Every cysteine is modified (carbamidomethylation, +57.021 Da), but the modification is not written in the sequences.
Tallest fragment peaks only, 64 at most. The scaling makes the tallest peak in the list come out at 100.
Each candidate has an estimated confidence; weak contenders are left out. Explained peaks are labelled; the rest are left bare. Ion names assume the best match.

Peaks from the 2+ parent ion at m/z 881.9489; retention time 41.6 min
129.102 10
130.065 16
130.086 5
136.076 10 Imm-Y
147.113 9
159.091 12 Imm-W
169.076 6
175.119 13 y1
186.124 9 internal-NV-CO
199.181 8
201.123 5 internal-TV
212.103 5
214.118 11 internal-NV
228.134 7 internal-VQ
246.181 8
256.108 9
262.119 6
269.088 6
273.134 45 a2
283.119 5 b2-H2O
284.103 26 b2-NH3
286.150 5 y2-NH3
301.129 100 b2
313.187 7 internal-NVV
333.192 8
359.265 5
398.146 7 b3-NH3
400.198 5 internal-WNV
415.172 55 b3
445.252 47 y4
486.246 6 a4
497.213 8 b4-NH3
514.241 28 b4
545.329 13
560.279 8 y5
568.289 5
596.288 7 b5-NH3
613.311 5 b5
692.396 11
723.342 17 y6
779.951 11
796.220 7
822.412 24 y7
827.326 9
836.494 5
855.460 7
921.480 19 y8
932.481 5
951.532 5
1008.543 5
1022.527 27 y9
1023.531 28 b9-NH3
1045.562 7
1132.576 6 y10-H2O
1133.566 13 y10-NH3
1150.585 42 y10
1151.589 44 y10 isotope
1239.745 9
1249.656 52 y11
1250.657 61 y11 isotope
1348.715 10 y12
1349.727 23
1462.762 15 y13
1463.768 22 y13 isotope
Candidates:
1. NWNVVQTVVYDAAQR - confident, 99%
Chemical formula: C78H119N23O24
Precursor error: +1.9 ppm
Share of listed intensity explained: 78%
Cleavages seen: 11 of 14
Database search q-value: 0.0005
Source protein: Pyruvate:ferredoxin oxidoreductase and related 2-oxoacid:ferredoxin oxidoreductases, gamma subunit (porG, B5Y9E1)
Position in protein: 30-44
Protein's organism: Coprothermobacter proteolyticus
Precursor neutral mass: 1761.883 Da

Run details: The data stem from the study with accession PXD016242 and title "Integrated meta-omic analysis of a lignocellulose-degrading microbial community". Sample details: organism: SEM1b microbial consortium (Ruminiclostridium thermocellum, Coprothermobacter proteolyticus, Methanothermobacter thermautotrophicus and others); material: cells from culture; medium: spruce cellulose medium; time: 13 h. Digestion enzyme: trypsin. Recorded with HCD fragmentation (instrument: Q Exactive).